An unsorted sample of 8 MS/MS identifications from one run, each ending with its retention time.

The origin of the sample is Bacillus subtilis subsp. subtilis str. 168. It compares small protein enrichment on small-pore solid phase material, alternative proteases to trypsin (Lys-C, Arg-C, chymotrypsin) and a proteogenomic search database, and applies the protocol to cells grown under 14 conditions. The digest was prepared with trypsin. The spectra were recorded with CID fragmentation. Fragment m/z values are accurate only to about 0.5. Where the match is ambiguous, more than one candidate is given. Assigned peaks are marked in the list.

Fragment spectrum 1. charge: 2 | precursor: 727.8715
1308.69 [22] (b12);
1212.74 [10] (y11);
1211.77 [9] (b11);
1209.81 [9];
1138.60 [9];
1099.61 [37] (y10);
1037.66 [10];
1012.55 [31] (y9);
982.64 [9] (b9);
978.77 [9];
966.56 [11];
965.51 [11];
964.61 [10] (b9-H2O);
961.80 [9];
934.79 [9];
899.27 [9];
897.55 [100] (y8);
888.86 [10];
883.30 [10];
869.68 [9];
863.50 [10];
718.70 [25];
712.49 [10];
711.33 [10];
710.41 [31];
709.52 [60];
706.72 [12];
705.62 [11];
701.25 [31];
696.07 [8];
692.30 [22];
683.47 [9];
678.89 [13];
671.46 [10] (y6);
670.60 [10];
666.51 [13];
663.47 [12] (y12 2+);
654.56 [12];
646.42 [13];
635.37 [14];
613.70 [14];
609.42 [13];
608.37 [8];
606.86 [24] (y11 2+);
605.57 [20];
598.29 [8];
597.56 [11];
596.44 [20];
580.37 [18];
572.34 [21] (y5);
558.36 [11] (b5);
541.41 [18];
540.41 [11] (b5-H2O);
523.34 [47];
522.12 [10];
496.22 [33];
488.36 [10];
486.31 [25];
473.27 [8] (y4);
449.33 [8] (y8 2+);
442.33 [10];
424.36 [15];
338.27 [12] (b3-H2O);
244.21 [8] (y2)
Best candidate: ELLSDPEVVNDPK
Estimated confidence: 0.99
tR = 34.4 min

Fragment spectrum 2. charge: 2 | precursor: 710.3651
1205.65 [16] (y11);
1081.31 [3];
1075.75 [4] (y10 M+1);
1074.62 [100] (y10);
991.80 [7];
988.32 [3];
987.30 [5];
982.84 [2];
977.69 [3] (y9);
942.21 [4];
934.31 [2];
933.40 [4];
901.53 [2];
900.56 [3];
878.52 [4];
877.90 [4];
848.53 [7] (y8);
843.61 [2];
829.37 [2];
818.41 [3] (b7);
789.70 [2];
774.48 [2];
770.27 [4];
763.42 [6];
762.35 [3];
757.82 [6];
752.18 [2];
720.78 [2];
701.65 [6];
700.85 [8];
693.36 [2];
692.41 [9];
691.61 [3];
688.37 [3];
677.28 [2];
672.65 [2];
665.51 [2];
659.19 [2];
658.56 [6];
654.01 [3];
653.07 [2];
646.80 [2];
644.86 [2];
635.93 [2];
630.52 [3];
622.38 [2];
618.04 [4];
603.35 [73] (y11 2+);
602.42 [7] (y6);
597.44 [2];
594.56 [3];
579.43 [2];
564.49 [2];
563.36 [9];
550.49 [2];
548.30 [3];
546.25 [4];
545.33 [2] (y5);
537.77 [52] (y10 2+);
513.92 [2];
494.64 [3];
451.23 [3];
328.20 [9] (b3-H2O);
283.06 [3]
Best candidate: ITMPEMDGITALK
Estimated confidence: 0.99
tR = 45.5 min

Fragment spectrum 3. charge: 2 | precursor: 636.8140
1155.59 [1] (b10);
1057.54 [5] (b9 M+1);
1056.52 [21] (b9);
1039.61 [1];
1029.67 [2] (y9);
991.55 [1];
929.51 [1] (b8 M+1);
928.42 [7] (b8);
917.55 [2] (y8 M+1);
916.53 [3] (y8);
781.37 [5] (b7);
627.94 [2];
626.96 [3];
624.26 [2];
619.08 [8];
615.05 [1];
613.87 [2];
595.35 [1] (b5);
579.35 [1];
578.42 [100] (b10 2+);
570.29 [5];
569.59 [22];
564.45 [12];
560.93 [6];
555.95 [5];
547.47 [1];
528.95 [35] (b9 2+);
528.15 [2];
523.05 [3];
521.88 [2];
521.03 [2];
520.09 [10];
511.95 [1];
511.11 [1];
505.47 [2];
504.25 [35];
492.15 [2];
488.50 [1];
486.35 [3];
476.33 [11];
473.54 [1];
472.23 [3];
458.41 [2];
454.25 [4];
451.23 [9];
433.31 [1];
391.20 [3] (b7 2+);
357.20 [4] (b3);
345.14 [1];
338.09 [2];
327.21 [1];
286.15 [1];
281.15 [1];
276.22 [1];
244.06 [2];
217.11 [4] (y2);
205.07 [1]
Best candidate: NEITHADFQVV
Estimated confidence: 0.99
tR = 35.4 min

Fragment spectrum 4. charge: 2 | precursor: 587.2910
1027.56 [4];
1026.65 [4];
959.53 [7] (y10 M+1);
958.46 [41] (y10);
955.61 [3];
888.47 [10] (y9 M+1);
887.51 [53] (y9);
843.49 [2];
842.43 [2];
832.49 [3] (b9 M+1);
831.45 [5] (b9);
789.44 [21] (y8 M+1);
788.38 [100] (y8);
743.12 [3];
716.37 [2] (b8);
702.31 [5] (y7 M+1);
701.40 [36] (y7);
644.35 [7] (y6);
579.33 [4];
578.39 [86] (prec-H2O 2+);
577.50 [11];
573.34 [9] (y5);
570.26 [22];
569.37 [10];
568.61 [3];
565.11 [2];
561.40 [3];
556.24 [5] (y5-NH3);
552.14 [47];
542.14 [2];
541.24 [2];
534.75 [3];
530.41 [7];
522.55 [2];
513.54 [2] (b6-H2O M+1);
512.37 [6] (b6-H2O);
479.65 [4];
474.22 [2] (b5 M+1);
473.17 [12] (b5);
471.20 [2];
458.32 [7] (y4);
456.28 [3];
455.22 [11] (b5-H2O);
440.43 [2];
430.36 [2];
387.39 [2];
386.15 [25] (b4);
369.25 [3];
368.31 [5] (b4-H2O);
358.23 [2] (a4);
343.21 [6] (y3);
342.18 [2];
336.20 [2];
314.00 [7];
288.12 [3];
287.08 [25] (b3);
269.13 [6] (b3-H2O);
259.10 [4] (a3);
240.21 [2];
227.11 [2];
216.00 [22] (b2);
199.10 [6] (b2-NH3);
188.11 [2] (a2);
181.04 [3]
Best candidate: NTAVSGADDPVK
Estimated confidence: 0.99
tR = 16.5 min

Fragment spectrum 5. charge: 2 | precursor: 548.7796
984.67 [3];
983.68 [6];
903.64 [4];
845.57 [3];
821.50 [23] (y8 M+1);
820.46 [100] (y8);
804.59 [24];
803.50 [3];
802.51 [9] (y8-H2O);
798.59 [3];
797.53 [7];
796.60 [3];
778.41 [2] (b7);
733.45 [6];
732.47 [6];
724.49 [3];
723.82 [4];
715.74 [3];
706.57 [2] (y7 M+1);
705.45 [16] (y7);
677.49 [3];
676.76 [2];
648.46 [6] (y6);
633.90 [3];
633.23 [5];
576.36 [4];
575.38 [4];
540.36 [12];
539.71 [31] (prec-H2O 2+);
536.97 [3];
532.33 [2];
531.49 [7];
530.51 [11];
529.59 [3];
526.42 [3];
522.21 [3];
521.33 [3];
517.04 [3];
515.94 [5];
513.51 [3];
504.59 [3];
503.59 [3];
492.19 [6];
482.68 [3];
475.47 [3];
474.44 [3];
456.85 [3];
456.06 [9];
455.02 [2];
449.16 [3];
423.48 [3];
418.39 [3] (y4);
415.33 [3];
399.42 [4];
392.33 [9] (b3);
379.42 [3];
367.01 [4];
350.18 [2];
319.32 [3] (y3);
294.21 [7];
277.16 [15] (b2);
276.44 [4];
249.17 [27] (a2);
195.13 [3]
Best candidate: LYDGTEVTAK
Estimated confidence: 0.99
tR = 21.2 min

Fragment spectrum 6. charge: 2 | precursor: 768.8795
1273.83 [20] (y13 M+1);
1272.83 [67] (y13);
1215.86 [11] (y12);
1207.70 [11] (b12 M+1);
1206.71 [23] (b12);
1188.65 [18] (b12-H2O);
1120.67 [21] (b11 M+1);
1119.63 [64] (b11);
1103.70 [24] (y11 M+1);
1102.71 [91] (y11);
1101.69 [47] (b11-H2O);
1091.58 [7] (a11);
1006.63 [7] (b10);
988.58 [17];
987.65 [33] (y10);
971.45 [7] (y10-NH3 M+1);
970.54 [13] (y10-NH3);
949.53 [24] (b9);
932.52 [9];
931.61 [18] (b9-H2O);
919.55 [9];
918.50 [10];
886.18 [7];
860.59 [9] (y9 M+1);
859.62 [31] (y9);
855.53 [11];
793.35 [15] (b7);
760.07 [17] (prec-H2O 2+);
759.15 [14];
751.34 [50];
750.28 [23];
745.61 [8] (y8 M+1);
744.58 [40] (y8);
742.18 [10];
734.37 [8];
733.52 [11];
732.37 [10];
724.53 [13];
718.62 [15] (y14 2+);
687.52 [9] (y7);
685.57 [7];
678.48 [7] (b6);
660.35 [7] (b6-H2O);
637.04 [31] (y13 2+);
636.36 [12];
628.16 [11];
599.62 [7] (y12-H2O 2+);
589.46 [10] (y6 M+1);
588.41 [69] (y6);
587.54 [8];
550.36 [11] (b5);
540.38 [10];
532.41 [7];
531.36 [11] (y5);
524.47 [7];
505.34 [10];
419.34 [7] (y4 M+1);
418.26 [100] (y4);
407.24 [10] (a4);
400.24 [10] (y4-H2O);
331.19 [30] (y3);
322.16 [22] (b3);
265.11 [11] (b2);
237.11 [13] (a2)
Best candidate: TYGLDQDGVGISPSK
Estimated confidence: 0.99
tR = 33.8 min

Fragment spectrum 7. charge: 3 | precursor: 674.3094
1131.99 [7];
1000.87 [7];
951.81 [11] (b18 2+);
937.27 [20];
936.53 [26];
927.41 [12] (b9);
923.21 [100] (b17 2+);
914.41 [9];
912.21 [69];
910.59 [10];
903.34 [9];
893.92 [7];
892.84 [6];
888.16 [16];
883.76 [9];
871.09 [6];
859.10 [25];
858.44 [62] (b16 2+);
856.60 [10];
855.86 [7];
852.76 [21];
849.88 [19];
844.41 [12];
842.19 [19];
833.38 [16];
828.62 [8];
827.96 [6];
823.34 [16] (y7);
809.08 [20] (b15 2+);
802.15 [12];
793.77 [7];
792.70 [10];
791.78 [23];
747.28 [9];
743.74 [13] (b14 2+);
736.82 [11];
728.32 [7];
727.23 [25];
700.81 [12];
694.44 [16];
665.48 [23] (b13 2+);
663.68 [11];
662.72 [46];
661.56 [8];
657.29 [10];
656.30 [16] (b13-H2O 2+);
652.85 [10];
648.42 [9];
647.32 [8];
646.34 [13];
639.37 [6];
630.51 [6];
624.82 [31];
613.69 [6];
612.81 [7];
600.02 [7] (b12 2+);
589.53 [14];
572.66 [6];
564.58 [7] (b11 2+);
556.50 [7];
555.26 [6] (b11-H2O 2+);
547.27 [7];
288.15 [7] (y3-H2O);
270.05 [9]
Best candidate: MPDLNAADVEAAMRMVEGT
Estimated confidence: 0.99
tR = 62.1 min

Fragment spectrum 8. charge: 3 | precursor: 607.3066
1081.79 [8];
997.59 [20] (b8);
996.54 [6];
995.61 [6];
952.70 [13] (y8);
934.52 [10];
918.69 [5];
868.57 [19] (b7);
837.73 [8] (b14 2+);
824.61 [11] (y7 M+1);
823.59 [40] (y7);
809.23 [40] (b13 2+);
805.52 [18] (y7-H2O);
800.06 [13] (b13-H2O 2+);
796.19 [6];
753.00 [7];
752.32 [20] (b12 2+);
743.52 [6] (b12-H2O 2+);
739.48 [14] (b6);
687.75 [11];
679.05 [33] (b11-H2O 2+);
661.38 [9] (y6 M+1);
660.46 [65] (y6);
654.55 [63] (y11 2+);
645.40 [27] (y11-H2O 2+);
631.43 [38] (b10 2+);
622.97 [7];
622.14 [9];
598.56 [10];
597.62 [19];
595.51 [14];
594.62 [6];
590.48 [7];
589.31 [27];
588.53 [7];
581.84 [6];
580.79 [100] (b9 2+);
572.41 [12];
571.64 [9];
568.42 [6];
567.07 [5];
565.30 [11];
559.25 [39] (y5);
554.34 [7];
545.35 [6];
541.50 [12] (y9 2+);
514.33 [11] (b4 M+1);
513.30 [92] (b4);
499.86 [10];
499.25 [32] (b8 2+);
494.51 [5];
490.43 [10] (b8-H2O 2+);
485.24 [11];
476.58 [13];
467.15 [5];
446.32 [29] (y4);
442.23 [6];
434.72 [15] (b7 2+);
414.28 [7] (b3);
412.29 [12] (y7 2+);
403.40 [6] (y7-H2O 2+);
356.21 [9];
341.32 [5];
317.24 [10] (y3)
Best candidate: RQEVPEEEYTIELGK
Estimated confidence: 0.99
tR = 31.6 min